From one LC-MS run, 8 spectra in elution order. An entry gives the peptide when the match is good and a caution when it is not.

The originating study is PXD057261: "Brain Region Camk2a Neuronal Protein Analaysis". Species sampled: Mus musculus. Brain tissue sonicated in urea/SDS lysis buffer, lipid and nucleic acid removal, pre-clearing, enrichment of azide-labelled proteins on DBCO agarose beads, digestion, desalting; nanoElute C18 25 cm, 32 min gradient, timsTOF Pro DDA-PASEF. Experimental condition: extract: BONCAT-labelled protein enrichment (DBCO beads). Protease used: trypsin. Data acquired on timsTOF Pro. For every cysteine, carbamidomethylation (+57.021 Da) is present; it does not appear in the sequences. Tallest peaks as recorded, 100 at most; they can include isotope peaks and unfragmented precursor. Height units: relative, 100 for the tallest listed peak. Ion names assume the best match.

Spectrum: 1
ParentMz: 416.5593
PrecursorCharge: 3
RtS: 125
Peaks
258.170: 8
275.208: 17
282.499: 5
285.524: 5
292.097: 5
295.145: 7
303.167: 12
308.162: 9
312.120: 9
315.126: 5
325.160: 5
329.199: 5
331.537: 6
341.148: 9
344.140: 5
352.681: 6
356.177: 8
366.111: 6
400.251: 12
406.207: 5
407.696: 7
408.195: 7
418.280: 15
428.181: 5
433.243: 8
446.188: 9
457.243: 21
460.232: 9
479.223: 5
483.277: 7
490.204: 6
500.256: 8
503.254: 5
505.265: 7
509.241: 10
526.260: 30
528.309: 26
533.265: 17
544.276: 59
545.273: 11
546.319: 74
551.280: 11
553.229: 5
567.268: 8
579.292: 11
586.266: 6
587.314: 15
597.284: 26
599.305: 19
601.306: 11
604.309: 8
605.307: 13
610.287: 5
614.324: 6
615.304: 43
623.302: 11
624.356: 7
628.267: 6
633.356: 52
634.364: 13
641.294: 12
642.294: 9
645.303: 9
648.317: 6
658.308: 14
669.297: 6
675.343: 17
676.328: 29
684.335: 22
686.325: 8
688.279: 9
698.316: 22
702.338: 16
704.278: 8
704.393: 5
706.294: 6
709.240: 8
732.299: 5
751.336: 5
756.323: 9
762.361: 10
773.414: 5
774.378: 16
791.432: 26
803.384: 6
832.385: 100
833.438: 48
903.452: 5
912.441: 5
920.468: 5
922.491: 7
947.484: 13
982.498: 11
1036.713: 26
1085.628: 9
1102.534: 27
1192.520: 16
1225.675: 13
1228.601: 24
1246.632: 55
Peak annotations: y5 546.319 | b5 544.276 | y6 633.356 | b6 615.304 | b5-18 526.260 | y11-17 1102.534 | y8 791.432 | y5-18 528.309 | b7-18 684.335 | b4 457.243 | y2 275.208 | b7 702.338 | a6 587.314 | y6 13C 634.364 | y4-17 400.251 | b11^2+ 551.280 | b6^2+ 308.162 | y9 920.468 | y8-18 773.414 | y9-17 903.452 | y7 704.393
Rank 1: KQAESASEAAKK (very strong, 99%)
Share of listed intensity explained: 35%
Bonds covered: 7 of 11
From protein: B-cell receptor-associated protein 31 (Bcap31, Q61335)
Position in protein: 138-149
Measured neutral mass: 1246.656 Da

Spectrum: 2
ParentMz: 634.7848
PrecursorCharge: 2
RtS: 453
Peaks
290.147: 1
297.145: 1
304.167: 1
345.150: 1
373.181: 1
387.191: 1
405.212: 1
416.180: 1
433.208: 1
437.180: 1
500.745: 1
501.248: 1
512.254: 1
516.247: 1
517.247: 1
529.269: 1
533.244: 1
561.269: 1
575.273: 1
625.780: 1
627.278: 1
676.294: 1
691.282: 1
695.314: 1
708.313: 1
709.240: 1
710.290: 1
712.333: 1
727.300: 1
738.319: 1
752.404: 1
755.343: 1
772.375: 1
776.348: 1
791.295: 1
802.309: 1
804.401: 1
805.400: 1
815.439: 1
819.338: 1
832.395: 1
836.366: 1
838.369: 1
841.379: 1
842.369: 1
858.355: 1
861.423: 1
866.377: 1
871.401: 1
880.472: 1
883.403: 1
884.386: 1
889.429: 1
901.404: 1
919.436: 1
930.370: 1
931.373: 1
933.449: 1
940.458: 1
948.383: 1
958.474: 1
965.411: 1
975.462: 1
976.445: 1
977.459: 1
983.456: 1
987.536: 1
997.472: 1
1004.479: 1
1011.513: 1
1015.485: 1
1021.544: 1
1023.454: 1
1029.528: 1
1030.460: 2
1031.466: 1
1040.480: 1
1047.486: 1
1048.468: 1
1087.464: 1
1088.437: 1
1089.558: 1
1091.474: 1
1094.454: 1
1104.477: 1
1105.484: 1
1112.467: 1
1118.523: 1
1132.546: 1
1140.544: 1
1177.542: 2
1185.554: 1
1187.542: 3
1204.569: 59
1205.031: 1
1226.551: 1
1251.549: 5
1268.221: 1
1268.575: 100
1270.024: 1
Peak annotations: precursor 1268.575 | b9-64 1030.460 | y7-17 948.383 | precursor-18^2+ 625.780 | b6 676.294 | b9 1094.454 | y6-17 819.338 | y5-17 691.282 | y9-17 1104.477 | y6 836.366 | y6-64 772.375 | y4-18 575.273 | b7 832.395 | b5 561.269 | a7 804.401 | b4 433.208 | y3-64 373.181 | y2 290.147 | y3 437.180 | y7 965.411 | b3 304.167 | a4 405.212 | b9-64 13C 1031.466 | y9-17 13C 1105.484 | y5 708.313
Rank 1: FGVEQDRM[Oxidation]DR (weak, 60%) / anything else (weak, 40%)
Measured neutral mass: 1267.555 Da

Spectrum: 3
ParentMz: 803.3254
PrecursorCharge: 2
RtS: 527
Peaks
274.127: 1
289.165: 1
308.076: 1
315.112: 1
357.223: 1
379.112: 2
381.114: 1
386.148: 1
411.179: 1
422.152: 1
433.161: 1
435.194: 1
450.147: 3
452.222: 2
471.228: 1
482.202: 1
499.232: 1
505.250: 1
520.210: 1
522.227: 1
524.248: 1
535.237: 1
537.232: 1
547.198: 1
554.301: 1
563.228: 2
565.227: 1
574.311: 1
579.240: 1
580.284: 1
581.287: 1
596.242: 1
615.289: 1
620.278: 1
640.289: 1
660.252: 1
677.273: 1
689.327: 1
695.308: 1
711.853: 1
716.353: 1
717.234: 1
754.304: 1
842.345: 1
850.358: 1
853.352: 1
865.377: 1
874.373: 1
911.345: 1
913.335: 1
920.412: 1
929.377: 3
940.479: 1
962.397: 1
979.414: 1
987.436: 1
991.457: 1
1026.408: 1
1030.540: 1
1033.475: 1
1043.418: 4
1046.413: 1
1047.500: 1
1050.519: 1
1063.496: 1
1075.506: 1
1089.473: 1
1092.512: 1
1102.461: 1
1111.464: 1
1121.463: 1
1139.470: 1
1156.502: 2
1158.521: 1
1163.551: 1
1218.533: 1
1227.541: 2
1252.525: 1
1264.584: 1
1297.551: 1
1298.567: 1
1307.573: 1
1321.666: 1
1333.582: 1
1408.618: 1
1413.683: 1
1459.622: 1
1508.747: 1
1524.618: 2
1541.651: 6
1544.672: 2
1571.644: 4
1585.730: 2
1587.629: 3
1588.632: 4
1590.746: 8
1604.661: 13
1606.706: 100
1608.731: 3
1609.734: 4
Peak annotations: y9 1043.418 | b4 450.147 | y8 929.377 | b5 563.228 | y10 1156.502 | b3 379.112 | y4 452.222 | y11 1227.541 | y6 695.308 | y5 580.284 | b6 677.273 | b2 308.076 | y7 842.345 | y3 289.165 | b4-64 386.148 | y8-64 865.377 | a5 535.237 | y10-64 1092.512 | b5-64 499.232 | b6-17 660.252 | b3-64 315.112 | a4 422.152 | y10-17 1139.470 | y4-17 435.194 | b8 911.345 | y5 13C 581.287
Rank 1: M[Oxidation]CAALNSM[Oxidation]DQYGGR (strong, 90%)
Share of listed intensity explained: 15%
Bonds covered: 10 of 13
From protein: Protein bassoon (Bsn, O88737)
Position in protein: 2106-2119
Measured neutral mass: 1604.636 Da

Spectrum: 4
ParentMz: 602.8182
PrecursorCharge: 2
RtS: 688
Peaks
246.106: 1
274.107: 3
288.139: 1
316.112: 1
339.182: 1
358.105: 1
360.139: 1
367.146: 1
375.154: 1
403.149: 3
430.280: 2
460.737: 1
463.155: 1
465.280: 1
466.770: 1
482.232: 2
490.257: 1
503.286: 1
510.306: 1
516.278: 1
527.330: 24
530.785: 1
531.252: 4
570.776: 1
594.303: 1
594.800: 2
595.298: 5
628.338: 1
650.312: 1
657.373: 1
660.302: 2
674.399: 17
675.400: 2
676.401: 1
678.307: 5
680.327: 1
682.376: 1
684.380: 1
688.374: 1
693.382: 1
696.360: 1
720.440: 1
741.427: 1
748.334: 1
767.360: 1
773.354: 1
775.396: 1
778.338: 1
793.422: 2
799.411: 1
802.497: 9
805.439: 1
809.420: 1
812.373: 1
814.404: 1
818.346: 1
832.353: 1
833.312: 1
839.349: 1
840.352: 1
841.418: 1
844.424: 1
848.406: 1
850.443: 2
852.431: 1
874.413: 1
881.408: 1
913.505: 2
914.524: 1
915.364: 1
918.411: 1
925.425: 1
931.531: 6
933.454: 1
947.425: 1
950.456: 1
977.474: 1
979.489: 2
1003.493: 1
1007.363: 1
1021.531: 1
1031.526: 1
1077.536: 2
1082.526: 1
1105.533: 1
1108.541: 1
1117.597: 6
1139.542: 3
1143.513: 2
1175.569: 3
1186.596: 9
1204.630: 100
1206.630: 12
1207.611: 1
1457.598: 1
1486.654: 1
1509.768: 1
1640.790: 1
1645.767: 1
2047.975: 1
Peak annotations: precursor 1204.630 | y5 527.330 | y6 674.399 | y7 802.497 | y8 931.531 | y10 1117.597 | b6 678.307 | b4 403.149 | b3 274.107 | y6 13C 675.400 | b6-18 660.302 | y4 430.280 | y9^2+ 530.785 | y5-17 510.306 | y6-17 657.373 | precursor-17^2+ 594.303 | a6 650.312 | y8-17 914.524 | GEE internal 316.112 | a3 246.106 | y6 13C2 676.401 | a4 375.154
Rank 1: SGEEKFPGVVR (very strong, 99%)
Share of listed intensity explained: 65%
Bonds covered: 7 of 10
From protein: Ubiquitin carboxyl-terminal hydrolase CYLD (Cyld, Q80TQ2)
Position in protein: 137-147
Measured neutral mass: 1203.622 Da

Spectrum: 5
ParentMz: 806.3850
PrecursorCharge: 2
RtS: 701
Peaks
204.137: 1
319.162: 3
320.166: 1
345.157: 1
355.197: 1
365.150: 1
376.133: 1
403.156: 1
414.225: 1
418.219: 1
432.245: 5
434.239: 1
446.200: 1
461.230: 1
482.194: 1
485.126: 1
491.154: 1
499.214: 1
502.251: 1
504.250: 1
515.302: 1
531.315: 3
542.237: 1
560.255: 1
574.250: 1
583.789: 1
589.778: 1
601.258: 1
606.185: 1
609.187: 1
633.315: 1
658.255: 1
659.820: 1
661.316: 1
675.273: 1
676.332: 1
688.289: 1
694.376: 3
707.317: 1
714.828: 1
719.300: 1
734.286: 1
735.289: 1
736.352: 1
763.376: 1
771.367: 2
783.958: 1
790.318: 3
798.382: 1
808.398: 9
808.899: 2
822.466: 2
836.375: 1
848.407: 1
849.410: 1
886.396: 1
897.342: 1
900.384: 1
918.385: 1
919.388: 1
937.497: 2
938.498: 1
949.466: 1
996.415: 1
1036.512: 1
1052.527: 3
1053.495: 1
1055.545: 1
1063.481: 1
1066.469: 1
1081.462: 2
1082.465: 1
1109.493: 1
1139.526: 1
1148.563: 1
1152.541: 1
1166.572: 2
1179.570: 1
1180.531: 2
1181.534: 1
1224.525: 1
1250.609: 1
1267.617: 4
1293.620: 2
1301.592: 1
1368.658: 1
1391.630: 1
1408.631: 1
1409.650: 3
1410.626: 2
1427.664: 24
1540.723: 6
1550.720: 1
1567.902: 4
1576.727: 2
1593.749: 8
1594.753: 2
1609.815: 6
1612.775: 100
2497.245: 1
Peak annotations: y12 1427.664 | y13 1540.723 | y4 432.245 | y11 1267.617 | y6 694.376 | y3 319.162 | y5 531.315 | y9 1052.527 | y12-18 1409.650 | y12-17 1410.626 | y10 1166.572 | b9 1081.462 | y8 937.497 | y7 822.466 | b10 1180.531 | b11 1293.620 | b3 345.157 | b12-17 1391.630 | y11-17 1250.609 | b6 675.273 | b12 1408.631 | b8 918.385 | b4 446.200 | b9 13C 1082.465 | b5-18 542.237 | a10 1152.541 | y8 13C 938.498 | b10 13C 1181.534 | CTND internal 491.154 | y10-18 1148.563 | b5 560.255 | b6-17 658.255 | y2 204.137 | b8 13C 919.388 | y10^2+ 583.789 | y3 13C 320.166 | b8-18 900.384
Rank 1: ALCTNDDKYVIDGK (very strong, 99%)
Share of listed intensity explained: 33%
Bonds covered: 12 of 13
From protein: Rho GTPase-activating protein 35 (Arhgap35, Q91YM2)
Position in protein: 618-631
Measured neutral mass: 1610.755 Da

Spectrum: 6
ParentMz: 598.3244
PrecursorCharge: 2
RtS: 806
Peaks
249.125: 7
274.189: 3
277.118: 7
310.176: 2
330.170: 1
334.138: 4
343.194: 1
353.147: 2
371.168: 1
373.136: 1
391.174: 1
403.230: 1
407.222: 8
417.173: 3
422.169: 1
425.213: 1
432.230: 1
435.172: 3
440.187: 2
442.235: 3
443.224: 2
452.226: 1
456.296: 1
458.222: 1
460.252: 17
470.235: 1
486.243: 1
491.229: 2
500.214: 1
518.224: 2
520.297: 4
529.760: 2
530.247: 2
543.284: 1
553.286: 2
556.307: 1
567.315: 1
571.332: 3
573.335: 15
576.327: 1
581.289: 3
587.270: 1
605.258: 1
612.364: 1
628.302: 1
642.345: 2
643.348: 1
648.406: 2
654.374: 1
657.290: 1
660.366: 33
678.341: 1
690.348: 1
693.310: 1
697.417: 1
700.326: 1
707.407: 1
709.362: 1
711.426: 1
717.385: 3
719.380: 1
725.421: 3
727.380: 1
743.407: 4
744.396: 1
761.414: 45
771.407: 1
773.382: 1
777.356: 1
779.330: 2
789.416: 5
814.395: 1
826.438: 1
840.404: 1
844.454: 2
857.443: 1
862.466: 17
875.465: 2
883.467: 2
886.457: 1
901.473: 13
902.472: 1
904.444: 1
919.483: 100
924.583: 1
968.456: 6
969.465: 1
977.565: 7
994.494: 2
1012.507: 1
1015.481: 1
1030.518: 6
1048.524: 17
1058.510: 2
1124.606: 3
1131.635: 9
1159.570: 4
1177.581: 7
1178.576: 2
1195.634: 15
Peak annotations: precursor 1195.634 | y8 977.565 | b7 789.416 | y9 1124.606 | b7-64 725.421 | y5 648.406 | y2 310.176 | b7-18 771.407
Rank 1: AM[Oxidation]DTLKIPYK (strong, 90%)
Share of listed intensity explained: 8%
Bonds covered: 5 of 9
From protein: Guanine nucleotide-binding protein G(q) subunit alpha (Gnaq, P21279)
Position in protein: 93-102
Measured neutral mass: 1194.634 Da

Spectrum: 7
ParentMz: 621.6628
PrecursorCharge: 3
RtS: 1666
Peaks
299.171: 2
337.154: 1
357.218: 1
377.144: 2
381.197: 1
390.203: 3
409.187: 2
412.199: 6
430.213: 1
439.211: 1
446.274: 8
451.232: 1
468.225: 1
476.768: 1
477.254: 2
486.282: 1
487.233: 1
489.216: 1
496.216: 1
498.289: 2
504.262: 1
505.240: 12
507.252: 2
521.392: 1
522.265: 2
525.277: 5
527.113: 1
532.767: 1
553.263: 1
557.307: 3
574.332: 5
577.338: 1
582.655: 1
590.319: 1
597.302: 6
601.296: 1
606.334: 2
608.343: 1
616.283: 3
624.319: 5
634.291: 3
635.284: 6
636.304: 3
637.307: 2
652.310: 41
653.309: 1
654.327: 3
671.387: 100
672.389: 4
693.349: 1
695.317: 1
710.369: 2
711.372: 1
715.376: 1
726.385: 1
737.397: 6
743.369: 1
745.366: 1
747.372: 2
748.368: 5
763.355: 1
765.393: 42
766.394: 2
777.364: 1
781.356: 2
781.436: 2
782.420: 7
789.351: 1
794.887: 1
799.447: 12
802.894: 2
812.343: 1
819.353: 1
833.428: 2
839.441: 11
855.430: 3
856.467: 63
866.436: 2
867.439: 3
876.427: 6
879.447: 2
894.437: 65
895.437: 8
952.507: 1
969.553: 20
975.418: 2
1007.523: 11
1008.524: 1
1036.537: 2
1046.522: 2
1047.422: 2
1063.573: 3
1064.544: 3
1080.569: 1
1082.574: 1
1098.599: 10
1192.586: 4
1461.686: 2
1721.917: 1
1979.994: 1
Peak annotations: y5 671.387 | b7 894.437 | y7 856.467 | b6 765.393 | b5 652.310 | y8 969.553 | y6 799.447 | b4 505.240 | y7-17 839.441 | b8 1007.523 | y9 1098.599 | b7 13C 895.437 | y3 446.274 | y6-17 782.420 | b7-18 876.427 | PQW internal 412.199 | b5-17 635.284 | a6 737.397 | y4 574.332 | b6-17 748.368 | y5 13C 672.389 | b10 1192.586 | FIE internal 390.203 | y4-17 557.307 | b9 1064.544 | b5-18 634.291 | b6-18 747.372 | y10^2+ 606.334 | DNF internal 377.144 | b6 13C 766.394 | LGQ internal 299.171 | a7 866.436 | NFF internal 409.187 | b9-18 1046.522 | b8^2+ 504.262 | y8-17^2+ 476.768 | b5 13C 653.309 | b8 13C 1008.524 | b9^2+ 532.767 | b4-18 487.233 | y9-18 1080.569 | b7-17^2+ 439.211
Rank 1: KDNFFIELGQPQWLK (very strong, 99%)
Share of listed intensity explained: 83%
Bonds covered: 9 of 14
Measured neutral mass: 1861.967 Da

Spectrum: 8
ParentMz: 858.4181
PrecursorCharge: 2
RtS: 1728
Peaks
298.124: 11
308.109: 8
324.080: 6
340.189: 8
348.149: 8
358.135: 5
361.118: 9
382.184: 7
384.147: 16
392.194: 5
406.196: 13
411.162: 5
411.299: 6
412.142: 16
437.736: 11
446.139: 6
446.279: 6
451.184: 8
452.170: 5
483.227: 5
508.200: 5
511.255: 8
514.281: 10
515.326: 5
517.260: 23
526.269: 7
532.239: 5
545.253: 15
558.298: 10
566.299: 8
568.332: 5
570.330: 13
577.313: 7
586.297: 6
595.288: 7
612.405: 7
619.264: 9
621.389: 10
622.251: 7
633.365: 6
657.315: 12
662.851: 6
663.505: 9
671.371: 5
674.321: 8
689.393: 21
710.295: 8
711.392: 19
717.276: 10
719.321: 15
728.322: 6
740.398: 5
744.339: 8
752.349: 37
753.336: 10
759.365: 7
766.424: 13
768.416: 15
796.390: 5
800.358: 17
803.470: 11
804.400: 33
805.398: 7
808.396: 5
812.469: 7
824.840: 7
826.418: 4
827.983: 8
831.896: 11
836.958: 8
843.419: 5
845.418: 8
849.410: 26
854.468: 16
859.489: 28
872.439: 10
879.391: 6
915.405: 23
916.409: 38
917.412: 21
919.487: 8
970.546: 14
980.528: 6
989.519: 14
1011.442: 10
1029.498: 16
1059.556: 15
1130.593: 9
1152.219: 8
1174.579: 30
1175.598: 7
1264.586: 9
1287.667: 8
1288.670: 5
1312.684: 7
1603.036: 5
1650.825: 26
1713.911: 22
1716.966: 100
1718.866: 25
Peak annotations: y6 804.400 | y10 1174.579 | precursor-18^2+ 849.410 | b4-17 412.142 | y9 1059.556 | y5 657.315 | y11 1287.667 | y6 13C 805.398 | b7 728.322 | y6-64 740.398 | b3 358.135 | b4-18 411.162 | y11 13C 1288.670 | precursor-64^2+ 826.418
Rank 1: NNEALDAALFYLSM[Oxidation]K (strong, 90%)
Share of listed intensity explained: 15%
Bonds covered: 7 of 14
From protein: DmX-like protein 2 (Dmxl2, Q8BPN8)
Position in protein: 1659-1673
Measured neutral mass: 1714.822 Da